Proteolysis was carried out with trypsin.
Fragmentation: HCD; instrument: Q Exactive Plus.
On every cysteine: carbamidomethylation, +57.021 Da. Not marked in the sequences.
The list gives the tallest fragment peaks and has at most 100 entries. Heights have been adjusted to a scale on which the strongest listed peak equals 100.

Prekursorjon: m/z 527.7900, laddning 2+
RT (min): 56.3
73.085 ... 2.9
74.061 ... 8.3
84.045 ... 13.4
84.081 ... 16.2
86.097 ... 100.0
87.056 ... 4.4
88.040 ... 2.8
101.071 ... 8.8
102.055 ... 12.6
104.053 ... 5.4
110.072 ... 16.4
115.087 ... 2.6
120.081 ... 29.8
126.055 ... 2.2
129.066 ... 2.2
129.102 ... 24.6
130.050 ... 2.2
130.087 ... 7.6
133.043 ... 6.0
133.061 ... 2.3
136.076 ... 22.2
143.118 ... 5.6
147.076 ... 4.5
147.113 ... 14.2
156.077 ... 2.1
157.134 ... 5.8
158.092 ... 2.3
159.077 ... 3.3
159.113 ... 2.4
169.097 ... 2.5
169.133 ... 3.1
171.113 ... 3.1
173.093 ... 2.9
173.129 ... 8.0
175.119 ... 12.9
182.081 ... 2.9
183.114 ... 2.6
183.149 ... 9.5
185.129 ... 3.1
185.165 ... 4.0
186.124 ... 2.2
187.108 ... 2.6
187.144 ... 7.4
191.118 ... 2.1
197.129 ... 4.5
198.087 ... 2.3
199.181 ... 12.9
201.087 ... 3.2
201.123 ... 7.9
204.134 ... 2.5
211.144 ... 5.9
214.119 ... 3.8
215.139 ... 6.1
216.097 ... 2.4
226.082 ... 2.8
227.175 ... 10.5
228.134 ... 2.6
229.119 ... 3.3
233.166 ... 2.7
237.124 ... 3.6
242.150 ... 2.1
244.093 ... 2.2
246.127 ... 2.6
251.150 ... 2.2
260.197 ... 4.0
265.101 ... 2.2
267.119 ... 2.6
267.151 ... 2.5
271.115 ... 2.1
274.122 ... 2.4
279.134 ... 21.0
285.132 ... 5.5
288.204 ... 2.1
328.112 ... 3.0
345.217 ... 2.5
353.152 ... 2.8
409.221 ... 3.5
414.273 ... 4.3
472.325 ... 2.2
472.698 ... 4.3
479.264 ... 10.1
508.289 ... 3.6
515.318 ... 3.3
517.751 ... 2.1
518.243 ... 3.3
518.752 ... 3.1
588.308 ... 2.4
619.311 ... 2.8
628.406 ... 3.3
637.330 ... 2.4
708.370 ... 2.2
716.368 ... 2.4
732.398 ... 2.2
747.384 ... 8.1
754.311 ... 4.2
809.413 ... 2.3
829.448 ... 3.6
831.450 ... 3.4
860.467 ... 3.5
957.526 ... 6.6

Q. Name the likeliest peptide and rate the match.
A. PPICDAILR
Confidence in the match: almost certain
Competing matches: none found

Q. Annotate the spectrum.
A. L/I immonium 86.10, y1 175.12, y8^2 479.26, y6 747.38, y8 957.53, C(cam) immonium 133.04, y7 860.47, D immonium 88.04, y1-NH3 158.09, y4 472.33, y2 288.20

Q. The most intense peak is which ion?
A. Identity of m/z 86.097: L/I immonium - the immonium ion of leucine or isoleucine.

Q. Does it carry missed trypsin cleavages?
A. None were missed.